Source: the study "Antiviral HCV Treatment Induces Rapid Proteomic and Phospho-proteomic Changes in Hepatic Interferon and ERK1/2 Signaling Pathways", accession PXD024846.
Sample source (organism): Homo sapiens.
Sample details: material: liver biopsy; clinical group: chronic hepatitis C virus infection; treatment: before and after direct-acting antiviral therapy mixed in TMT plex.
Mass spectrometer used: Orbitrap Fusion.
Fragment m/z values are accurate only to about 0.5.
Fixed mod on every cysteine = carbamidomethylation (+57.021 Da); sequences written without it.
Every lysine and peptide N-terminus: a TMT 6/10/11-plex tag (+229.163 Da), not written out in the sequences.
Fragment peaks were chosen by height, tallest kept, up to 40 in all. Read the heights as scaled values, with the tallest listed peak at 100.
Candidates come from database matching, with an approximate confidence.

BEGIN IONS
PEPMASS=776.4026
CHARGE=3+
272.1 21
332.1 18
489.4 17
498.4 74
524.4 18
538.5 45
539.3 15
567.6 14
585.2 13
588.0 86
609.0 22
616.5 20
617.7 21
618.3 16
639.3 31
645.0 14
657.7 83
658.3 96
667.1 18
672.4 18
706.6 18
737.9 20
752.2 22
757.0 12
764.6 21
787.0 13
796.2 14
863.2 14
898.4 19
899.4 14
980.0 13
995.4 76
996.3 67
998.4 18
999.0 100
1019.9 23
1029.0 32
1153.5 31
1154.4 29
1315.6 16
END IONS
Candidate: unassigned